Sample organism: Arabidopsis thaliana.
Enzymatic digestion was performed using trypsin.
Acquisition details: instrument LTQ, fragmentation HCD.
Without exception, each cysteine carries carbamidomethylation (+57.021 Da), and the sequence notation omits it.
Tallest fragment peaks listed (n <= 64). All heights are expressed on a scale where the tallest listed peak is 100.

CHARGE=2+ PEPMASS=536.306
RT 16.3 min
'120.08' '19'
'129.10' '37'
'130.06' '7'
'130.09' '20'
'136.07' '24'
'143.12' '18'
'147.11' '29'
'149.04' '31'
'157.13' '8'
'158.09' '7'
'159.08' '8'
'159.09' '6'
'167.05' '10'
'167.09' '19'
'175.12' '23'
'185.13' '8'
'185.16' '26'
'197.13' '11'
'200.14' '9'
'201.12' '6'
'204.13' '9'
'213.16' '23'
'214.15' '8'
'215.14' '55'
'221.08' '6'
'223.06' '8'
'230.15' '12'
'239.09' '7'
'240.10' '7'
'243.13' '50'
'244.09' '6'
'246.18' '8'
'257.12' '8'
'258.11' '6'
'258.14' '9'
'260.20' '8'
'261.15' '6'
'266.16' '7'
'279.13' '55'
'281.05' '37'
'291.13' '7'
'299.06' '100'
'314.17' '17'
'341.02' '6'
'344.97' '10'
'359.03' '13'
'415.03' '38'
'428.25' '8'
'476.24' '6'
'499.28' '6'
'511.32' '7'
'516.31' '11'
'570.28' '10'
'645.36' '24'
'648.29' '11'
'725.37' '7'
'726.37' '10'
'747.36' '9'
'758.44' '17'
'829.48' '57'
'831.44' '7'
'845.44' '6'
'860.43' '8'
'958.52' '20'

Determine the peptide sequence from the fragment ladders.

Converting the precursor at m/z 536.306 (2+) to neutral mass gives 1070.597 Da.

Reading from the C-terminal end, the y series starts at water plus a proton (19.018):
y1 147.11: +128.09 = K
y2 260.20: +113.09 = L/I
y4 516.31: +256.11 = a gap consistent with Q + Q
y5 645.36: +129.05 = E
y6 758.44: +113.08 = L/I
y7 829.48: +71.04 = A
y8 958.52: +129.04 = E
MH+ minus the last y ion: 113.08 = L/I

For the b series, read from the N-terminus and start from a proton (1.007):
b2 243.13: +242.12 = possibly E + L/I, or K + N
b3 314.17: +71.04 = A

Putting the steps together: LEALE<gap 256.11>LK. This is not a full sequence. Each L may be isoleucine.

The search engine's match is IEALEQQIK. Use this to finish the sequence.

256.11 Da is QQ, whose residues add up to 256.117.
Its calculated mass is 1070.597 Da, and the precursor gives 1070.597.

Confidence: 99%
Fragment annotation: y1-H2O+ 129.10, y1-NH3+ 130.09, y1+ 147.11, a2+ 215.14, b2+ 243.13, y2+ 260.20, b3+ 314.17, y4+ 516.31, y5+ 645.36, y6+ 758.44, y7+ 829.48, y8+ 958.52